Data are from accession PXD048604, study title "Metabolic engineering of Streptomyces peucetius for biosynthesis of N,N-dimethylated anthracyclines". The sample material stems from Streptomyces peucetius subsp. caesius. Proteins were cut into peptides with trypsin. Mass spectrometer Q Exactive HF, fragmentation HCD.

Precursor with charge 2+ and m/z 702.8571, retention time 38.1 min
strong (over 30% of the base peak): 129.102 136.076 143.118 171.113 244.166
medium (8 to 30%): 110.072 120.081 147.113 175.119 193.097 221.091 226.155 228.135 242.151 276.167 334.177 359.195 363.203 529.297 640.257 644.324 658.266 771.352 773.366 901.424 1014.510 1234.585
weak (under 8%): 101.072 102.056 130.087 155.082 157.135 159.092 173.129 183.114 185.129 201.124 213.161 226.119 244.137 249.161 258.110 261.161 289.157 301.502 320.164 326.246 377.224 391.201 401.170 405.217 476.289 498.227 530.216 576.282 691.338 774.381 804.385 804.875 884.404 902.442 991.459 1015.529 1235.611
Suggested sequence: AVGYLQEDGIDPK
Conf.: 0.99
Could also be: none
Elemental formula: C62H97N15O22 | Error: +4.5 ppm | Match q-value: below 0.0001 | Residues the ladder does not order: A1-V2, G9-I10
Ion assignments: 147.113 (y(1)+), 244.166 (y(2)+), 359.195 (y(3)+), 529.297 (y(5)+), 644.324 (y(6)+), 773.366 (y(7)+), 901.424 (y(8)+), 1014.510 (y(9)+), 1234.585 (y(11)+), 171.113 (b(2)+), 228.135 (b(3)+), 391.201 (b(4)+), 129.102 (y(1)-H2O+), 130.087 (y(1)-NH3+), 226.155 (y(2)-H2O+), 884.404 (y(8)-NH3+), 143.118 (a(2)+), 363.203 (a(4)+), 193.097 (GY-CO internal), 221.091 (GY internal), 242.151 (LQ internal), 258.110 (QE internal), 334.177 (GYL internal), 401.170 (DGID internal), 101.072 (imm Q), 102.056 (imm E), 136.076 (imm Y)